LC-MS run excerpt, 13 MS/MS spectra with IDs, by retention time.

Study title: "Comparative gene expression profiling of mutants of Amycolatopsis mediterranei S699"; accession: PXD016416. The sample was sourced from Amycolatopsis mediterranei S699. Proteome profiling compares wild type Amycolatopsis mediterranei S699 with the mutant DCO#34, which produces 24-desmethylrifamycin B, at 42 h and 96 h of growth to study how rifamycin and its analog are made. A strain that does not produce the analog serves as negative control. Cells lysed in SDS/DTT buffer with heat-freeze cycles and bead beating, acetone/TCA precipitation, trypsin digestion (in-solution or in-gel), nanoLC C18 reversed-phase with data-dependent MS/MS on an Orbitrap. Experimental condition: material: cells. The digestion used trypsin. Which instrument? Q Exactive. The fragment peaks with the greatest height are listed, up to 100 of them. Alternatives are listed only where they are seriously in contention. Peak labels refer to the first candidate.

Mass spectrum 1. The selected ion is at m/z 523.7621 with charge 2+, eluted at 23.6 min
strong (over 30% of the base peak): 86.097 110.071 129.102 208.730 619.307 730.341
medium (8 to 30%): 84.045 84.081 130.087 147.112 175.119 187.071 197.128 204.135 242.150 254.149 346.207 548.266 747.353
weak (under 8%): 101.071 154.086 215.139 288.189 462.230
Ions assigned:
ion	m/z
y1 +K	147.11
y2 +G	204.14
y4 +AA	346.21
y6 +SD	548.27
y7 +A	619.31
y8 +Q	747.35
b2 +AD	187.07
y1-H2O	129.10
y1-NH3	130.09
y8-NH3	730.34
LQ internal	242.15
immonium Q-NH3	84.05
immonium K-NH3	84.08
immonium L/I	86.10
immonium Q	101.07
Proposed sequence: ADLQASDAAGK
ID confidence: 99%
Mods: none
Molecular formula: C42H71N13O18
Calculated monoisotopic mass: 1045.5040 Da
Error: +5.4 ppm
Neutral mass: 1045.510 Da

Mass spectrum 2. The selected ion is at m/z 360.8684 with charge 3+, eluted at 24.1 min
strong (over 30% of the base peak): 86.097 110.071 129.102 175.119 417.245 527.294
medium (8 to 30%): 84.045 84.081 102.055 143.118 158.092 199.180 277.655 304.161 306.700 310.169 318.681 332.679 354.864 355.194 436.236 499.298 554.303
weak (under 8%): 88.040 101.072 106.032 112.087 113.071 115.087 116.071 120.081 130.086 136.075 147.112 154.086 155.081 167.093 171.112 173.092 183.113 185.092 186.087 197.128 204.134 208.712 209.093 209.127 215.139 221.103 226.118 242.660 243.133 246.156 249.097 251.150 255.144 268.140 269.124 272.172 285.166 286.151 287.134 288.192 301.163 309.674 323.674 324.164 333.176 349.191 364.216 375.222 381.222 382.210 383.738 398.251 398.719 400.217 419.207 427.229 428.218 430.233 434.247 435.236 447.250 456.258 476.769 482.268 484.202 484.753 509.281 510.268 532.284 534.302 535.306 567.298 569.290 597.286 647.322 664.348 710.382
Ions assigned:
ion	m/z
y1 +R	175.12
y2 +E	304.16
y3 +L	417.25
y3^2+	209.13
y4 +H	554.30
y4^2+	277.66
y6^2+ +LE	398.72
y7^2+ +R	476.77
b2 +QR	285.17
b3 +L	398.25
b4 +E	527.29
b5 +H	664.35
b5^2+	332.68
y1-NH3	158.09
y2-H2O	286.15
y2-NH3	287.13
y3-NH3	400.22
b2-NH3	268.14
b3-NH3	381.22
b4-H2O	509.28
b4-NH3	510.27
b4-H2O^2+	255.14
b5-NH3	647.32
b5-H2O^2+	323.67
b5-NH3^2+	324.16
a1	101.07
a4	499.30
prec-H2O^3+	354.86
prec-NH3^3+	355.19
LE-CO internal	215.14
LE internal	243.13
HL internal	251.15
immonium E-H2O	84.05
immonium L/I	86.10
immonium E	102.06
immonium H	110.07
immonium R-NH3	112.09
Proposed sequence: QRLEHLER
ID confidence: 99%
Mods: none
Molecular formula: C45H77N17O14
Calculated monoisotopic mass: 1079.5836 Da
Error: -0.2 ppm
Neutral mass: 1079.583 Da

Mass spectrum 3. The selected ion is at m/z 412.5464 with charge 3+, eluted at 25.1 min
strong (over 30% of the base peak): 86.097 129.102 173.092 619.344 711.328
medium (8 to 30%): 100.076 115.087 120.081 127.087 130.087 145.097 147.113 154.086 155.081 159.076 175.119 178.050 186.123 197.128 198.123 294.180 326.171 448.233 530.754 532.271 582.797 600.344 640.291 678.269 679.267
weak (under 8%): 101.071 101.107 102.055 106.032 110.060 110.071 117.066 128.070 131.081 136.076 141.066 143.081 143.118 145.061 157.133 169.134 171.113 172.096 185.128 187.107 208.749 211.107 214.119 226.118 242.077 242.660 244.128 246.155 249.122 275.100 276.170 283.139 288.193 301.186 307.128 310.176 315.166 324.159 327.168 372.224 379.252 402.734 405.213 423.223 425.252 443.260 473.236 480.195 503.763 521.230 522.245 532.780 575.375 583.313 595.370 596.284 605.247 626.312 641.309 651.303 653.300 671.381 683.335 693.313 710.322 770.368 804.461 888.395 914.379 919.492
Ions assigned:
ion	m/z
y1 +K	147.11
y2 +F	294.18
y3 +E	423.22
y5 +PV	619.34
y5^2+	310.18
y7 +GK	804.46
y7^2+	402.73
y8 +D	919.49
y9^2+ +S	503.76
y10^2+ +G	532.27
y11^2+ +T	582.80
b2 +AT	173.09
y1-H2O	129.10
y1-NH3	130.09
y2-H2O	276.17
y3-H2O	405.21
b2-H2O	155.08
a2	145.10
PVE internal	326.17
PVEF internal	473.24
immonium K	101.11
immonium E	102.06
immonium F	120.08
Proposed sequence: ATGSDGKPVEFK
ID confidence: 99%
Mods: none
Molecular formula: C54H86N14O19
Calculated monoisotopic mass: 1234.6194 Da
Error: -1.6 ppm
Neutral mass: 1234.617 Da

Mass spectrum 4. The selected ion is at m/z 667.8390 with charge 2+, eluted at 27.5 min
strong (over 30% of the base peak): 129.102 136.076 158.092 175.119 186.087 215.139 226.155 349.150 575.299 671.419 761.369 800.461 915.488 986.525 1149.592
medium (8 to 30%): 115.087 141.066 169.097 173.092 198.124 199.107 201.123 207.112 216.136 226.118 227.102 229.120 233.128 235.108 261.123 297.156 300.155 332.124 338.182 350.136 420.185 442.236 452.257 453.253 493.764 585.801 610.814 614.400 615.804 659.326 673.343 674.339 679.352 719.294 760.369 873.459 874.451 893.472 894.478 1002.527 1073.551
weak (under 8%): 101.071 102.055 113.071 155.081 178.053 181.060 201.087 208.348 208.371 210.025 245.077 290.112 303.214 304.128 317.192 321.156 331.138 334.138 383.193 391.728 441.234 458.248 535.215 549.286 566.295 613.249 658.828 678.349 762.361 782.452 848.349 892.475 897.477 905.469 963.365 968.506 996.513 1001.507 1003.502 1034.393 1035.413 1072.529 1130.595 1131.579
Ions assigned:
ion	m/z
y1 +R	175.12
y2 +K	303.21
y5 +PTL	614.40
y6 +G	671.42
y7 +E	800.46
y8 +D	915.49
y8^2+	458.25
y9 +A	986.53
y9^2+	493.76
y10 +Y	1149.59
y10^2+	575.30
y11^2+ +A	610.81
b2 +NA	186.09
b3 +Y	349.15
b4 +A	420.19
b5 +D	535.22
y7-H2O	782.45
y7-H2O^2+	391.73
y8-H2O	897.48
y9-H2O	968.51
y10-H2O	1131.58
y10-H2O^2+	566.30
b3-H2O	331.14
b3-NH3	332.12
a2	158.09
a3	321.16
prec-H2O^2+	658.83
prec-NH3^2+	659.33
GP internal	155.08
PT internal	199.11
AY-CO internal	207.11
TL internal	215.14
AY internal	235.11
DE internal	245.08
YAD internal	350.14
immonium E	102.06
immonium Y	136.08
Proposed sequence: NAYADEGPTLKR
ID confidence: 99%
Mods: none
Molecular formula: C57H91N17O20
Calculated monoisotopic mass: 1333.6626 Da
Error: +0.6 ppm
Neutral mass: 1333.663 Da

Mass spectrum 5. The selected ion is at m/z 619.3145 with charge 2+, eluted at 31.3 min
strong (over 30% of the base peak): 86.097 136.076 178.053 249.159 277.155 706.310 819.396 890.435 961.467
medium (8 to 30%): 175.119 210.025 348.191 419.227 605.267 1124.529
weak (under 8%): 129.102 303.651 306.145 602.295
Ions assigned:
ion	m/z
y1 +R	175.12
y5	605.27
y6 +T	706.31
y7 +L	819.40
y8 +A	890.44
y9 +A	961.47
y10 +Y	1124.53
b2 +IY	277.16
b3 +A	348.19
b4 +A	419.23
a2	249.16
YAA internal	306.15
immonium L/I	86.10
immonium Y	136.08
Proposed sequence: IYAALTNNSDR
ID confidence: 99%
Mods: none
Molecular formula: C52H84N16O19
Calculated monoisotopic mass: 1236.6099 Da
Error: +3.7 ppm
Neutral mass: 1236.614 Da

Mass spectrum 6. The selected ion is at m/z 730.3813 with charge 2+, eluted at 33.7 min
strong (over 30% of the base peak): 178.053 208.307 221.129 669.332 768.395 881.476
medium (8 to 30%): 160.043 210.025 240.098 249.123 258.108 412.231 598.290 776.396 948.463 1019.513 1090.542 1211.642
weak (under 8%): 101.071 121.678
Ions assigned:
ion	m/z
y4	412.23
y6 +GE	598.29
y7 +A	669.33
y8 +V	768.40
y9 +L	881.48
y12 +TTQ	1211.64
b2 +TF	249.12
a2	221.13
AGE-H2O internal	240.10
AGE internal	258.11
immonium Q	101.07
Proposed sequence: TFTTQLVAGEHAGK
ID confidence: 90%
Mods: none
Molecular formula: C64H102N18O21
Calculated monoisotopic mass: 1458.7467 Da
Error: +0.9 ppm
Neutral mass: 1458.748 Da

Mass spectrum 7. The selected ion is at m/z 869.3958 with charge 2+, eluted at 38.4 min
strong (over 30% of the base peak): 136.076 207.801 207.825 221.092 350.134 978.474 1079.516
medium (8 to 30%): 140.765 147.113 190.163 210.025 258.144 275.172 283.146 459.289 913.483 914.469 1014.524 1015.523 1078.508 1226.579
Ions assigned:
ion	m/z
y1 +K	147.11
y2 +Q	275.17
y4 +AI	459.29
y11	1078.51
b2 +YG	221.09
b3 +E	350.13
y2-NH3	258.14
y11-CH4SO	1014.52
immonium Y	136.08
Proposed sequence: YGEYFTGGM[Oxidation]GAEAIQK
ID confidence: 90%
Mods: oxidation on M9
Molecular formula: C77H112N18O26S
Calculated monoisotopic mass: 1736.7716 Da
Error: +3.1 ppm
Neutral mass: 1736.777 Da

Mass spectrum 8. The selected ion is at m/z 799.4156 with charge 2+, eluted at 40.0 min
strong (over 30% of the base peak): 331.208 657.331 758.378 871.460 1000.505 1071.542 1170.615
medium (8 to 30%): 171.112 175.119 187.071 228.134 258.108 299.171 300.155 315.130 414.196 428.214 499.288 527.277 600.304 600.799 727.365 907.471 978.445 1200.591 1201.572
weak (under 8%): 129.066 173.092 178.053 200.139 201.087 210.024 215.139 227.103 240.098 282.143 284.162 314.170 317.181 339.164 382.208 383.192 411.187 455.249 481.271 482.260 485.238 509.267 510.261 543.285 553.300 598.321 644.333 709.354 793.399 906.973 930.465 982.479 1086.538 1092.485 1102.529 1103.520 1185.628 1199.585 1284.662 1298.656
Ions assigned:
ion	m/z
y1 +R	175.12
y3 +GV	331.21
y5 +PD	543.29
y6 +G	600.30
y7 +G	657.33
y8 +T	758.38
y9 +I	871.46
y10 +E	1000.51
y11 +A	1071.54
y12 +V	1170.62
b2 +LG	171.11
b3 +E	300.16
b4 +Q	428.21
b5 +V	527.28
b6 +A	598.32
b7 +E	727.37
b3-H2O	282.14
b4-NH3	411.19
b5-H2O	509.27
b5-NH3	510.26
b7-H2O	709.35
a5	499.29
AE-CO internal	173.09
GE internal	187.07
QV-CO internal	200.14
AE internal	201.09
IT internal	215.14
QV internal	228.13
EQ-H2O internal	240.10
EQ internal	258.11
QVA internal	299.17
AEI internal	314.17
GEQ internal	315.13
GEQV internal	414.20
Proposed sequence: LGEQVAEITGGPDGVR
ID confidence: 99%
Mods: none
Molecular formula: C67H112N20O25
Calculated monoisotopic mass: 1596.8107 Da
Error: +3.7 ppm
Neutral mass: 1596.817 Da

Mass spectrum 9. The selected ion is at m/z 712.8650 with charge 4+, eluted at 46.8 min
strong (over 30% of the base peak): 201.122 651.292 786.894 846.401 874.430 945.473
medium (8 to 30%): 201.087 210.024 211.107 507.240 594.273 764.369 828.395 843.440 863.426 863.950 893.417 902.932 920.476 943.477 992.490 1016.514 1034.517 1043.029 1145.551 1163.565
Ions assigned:
ion	m/z
y5	507.24
y6 +S	594.27
y7 +G	651.29
y8 +L	764.37
y9 +E	893.42
y10 +V	992.49
y16^2+	786.89
y17^2+ +L	843.44
y19^2+ +AE	943.48
b11	1034.52
b12 +E	1163.57
b21^2+	1043.03
b2-H2O	211.11
b9-H2O	846.40
b10-H2O	945.47
b11-H2O	1016.51
b12-H2O	1145.55
b18-H2O^2+	863.43
a2	201.12
AE internal	201.09
Proposed sequence: EVLAAHAGDVAELTGAHTLVELGSGSSEK
ID confidence: 90%
Mods: none
Molecular formula: C121H198N34O45
Calculated monoisotopic mass: 2847.4250 Da
Error: +2.1 ppm
Neutral mass: 2847.431 Da

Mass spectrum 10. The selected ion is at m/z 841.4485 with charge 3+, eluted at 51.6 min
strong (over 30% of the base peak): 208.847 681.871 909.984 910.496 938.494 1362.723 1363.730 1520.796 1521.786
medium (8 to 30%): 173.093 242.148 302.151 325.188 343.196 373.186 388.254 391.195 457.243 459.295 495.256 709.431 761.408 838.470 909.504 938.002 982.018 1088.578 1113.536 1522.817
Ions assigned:
ion	m/z
y4	388.25
y5 +A	459.30
y7 +HL	709.43
y8 +E	838.47
y9 +A	909.50
y13	1362.72
y13^2+	681.87
y15 +GT	1520.80
y19^2+	938.00
b3 +AVA	242.15
b4 +T	343.20
b4-H2O	325.19
ATFA internal	391.20
y13 isotope	1363.73
Proposed sequence: AVATFASGPTVGTPEQVAEHLAALGK
ID confidence: 90%
Mods: none
Molecular formula: C112H180N30O36
Calculated monoisotopic mass: 2521.3177 Da
Error: +2.4 ppm
Neutral mass: 2521.324 Da

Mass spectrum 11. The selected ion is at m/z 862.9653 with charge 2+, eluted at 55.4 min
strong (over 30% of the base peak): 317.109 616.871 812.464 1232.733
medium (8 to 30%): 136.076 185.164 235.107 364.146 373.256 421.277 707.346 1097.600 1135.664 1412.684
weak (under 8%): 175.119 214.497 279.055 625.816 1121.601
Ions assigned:
ion	m/z
y1 +R	175.12
y3 +VV	373.26
y8	812.46
y12	1232.73
y12^2+	616.87
b2 +YA	235.11
b3 +E	364.15
immonium Y	136.08
Proposed sequence: YAEEPPLIPGAVDVVR
ID confidence: 90%
Mods: none
Molecular formula: C79H125N19O24
Calculated monoisotopic mass: 1723.9145 Da
Error: +0.9 ppm
Neutral mass: 1723.916 Da

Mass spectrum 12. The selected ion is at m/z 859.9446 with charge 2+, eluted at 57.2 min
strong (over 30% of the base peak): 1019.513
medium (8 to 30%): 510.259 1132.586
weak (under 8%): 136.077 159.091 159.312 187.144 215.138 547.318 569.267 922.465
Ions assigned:
ion	m/z
y5	547.32
y8 +PYD	922.47
y9 +P	1019.51
y9^2+	510.26
y10 +L	1132.59
b2 +TL	215.14
b5-H2O	569.27
a2	187.14
immonium Y	136.08
immonium W	159.09
Proposed sequence: TLEGWLPPYDATVTR
ID confidence: 90%
Mods: none
Molecular formula: C79H119N19O24
Calculated monoisotopic mass: 1717.8675 Da
Error: +4.1 ppm
Neutral mass: 1717.875 Da

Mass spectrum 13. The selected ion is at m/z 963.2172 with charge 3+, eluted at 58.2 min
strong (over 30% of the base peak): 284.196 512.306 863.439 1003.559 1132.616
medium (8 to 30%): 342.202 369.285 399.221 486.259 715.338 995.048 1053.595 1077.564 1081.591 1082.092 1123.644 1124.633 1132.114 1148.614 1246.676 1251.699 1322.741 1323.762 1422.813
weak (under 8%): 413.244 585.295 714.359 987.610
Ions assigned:
ion	m/z
y10	1123.64
y11 +Q	1251.70
y12 +A	1322.74
y19^2+	1003.56
y21^2+ +GV	1081.59
y22^2+ +T	1132.11
b3 +VAI	284.20
b5 +ID	512.31
y19-NH3^2+	995.05
IID internal	342.20
y21^2+ isotope	1082.09
Proposed sequence: VAIIDITGVPTVDTAVAQHLLQTVSAVR
ID confidence: 90%
Mods: none
Molecular formula: C128H219N35O40
Calculated monoisotopic mass: 2886.6179 Da
Error: +4.1 ppm
Neutral mass: 2886.630 Da